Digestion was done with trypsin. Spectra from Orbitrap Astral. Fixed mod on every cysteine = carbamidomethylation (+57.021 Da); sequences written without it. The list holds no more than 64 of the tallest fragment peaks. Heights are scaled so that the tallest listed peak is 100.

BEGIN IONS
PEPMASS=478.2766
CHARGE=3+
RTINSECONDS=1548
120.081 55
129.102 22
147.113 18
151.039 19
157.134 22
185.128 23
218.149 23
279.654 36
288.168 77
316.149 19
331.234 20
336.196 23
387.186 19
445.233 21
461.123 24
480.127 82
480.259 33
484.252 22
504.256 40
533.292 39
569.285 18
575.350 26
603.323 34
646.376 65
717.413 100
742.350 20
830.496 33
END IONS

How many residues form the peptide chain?
13 amino acid residues.

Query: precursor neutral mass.
It is 1431.808 Da, since (m/z − 1.00728) × 3 gives that value.

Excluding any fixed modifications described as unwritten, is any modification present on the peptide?
Modifications to report: none.

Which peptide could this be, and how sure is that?
* FKNNVLALSDLAK - 99%

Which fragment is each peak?
120.081 -> F immonium; 129.102 -> y(1)-H2O; 147.113 -> y(1); 157.134 -> int LA-CO; 185.128 -> int LA; 218.149 -> y(2); 316.149 -> int LSD; 331.234 -> y(3); 387.186 -> int ALSD; 504.256 -> b(4); 533.292 -> y(5); 603.323 -> b(5); 646.376 -> y(6); 717.413 -> y(7); 830.496 -> y(8)